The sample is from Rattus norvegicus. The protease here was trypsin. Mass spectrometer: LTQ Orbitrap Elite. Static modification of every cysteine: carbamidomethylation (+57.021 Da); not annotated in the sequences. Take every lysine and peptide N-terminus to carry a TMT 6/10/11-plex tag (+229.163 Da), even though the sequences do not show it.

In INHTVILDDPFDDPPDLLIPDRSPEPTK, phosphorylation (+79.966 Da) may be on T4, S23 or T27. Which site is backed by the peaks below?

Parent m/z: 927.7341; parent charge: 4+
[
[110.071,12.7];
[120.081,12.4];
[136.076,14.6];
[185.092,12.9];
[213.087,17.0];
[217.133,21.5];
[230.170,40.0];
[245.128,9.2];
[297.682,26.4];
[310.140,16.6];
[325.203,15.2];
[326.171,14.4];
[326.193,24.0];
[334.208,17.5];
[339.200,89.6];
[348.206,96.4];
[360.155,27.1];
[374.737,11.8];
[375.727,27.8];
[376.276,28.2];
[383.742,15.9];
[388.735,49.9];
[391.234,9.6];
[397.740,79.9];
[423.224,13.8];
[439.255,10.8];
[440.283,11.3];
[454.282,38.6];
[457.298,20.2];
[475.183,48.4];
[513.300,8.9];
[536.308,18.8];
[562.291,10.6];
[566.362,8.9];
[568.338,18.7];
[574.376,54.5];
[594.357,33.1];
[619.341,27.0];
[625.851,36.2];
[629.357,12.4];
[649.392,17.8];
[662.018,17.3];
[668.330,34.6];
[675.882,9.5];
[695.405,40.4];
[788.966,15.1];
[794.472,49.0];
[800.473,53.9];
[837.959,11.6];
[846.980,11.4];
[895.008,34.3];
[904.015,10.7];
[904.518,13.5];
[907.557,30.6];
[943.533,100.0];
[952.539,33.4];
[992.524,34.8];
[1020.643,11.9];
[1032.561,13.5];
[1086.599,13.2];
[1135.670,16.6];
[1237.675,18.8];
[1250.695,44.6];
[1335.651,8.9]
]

The site is S23, that is, INHTVILDDPFDDPPDLLIPDRS(+79.97)PEPTK. The fragment evidence, y3 at 574.376 and y5 at 800.473, agrees with S23 but not with T27. The modification must be on S23, not on T4, to fit b4++ at 348.206, b5++ at 397.740 and b5 at 794.472.

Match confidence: 99%
Fragment matches: imm. H (110.071) | imm. F (120.081) | int. DP-CO (185.092) | int. DP (213.087) | int. PF-CO (217.133) | intact tag (230.170) | int. PF (245.128) | b3++ (297.682) | int. DPP (310.140) | int. PDL (326.171) | b4-H2O++ (339.200) | b4++ (348.206) | int. DPF (360.155) | y1 (376.276) | b5-H2O++ (388.735) | b5++ (397.740) | int. PPDL (423.224) | int. PDLL (439.255) | b6++ (454.282) | b2 (457.298) | int. DDPF (475.183) | y7-H3PO4++ (513.300) | int. PPDLL (536.308) | y7++ (562.291) | a3 (566.362) | b8++ (568.338) | y3 (574.376) | b3 (594.357) | y9-H3PO4++ (619.341) | b9++ (625.851) | int. PPDLLI (649.392) | y15+++ (662.018) | y9++ (668.330) | y10-H3PO4++ (675.882) | b4 (695.405) | y12-H3PO4++ (788.966) | b5 (794.472) | y5 (800.473) | y12++ (837.959) | y14-H3PO4++ (895.008) | b6 (907.557) | y15-H3PO4++ (943.533) | y15++ (992.524) | b7 (1020.643) | b8 (1135.670) | y9-H3PO4 (1237.675) | b9 (1250.695) | y9 (1335.651)